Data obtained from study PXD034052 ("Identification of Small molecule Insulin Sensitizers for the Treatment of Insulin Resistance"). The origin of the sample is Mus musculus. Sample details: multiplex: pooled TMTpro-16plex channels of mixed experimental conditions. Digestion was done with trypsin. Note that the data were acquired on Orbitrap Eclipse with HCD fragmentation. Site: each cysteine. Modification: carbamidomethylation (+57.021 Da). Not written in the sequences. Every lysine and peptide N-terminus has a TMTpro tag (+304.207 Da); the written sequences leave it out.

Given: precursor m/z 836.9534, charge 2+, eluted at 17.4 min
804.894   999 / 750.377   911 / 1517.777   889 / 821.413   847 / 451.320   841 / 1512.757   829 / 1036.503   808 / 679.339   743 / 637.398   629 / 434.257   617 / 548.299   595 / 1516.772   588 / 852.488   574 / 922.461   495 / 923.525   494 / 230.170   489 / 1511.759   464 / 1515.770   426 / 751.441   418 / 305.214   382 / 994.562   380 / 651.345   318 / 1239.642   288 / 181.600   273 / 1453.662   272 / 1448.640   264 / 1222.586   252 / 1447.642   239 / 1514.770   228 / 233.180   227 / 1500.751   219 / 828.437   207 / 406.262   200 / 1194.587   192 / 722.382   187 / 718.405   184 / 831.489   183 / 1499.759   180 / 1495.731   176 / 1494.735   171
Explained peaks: y1 +K at 451.320, y2 +W at 637.398, y3 +N at 751.441, y4 +T at 852.488, y5 +A at 923.525, y6 +A at 994.562, y8 +NM at 1239.642, b1 +E at 434.257, b2 +N at 548.299, b3 +M at 679.339, b4 +A at 750.377, b5 +A at 821.413, b6 +T at 922.461, b7 +N at 1036.503, b8 +W at 1222.586, a1 at 406.262, a3 at 651.345, a4 at 722.382, a8 at 1194.587, precursor-NH3++ at 828.437, tag ion at 305.214
Proposed peptides:
  ENMAATNWK | 99%
PTMs: only the fixed ones | Calculated mass: 1671.8900 Da | Error: +1.4 ppm | Protein match: Transformation/transcription domain-associated protein (Trrap, Q80YV3) | Species: Mus musculus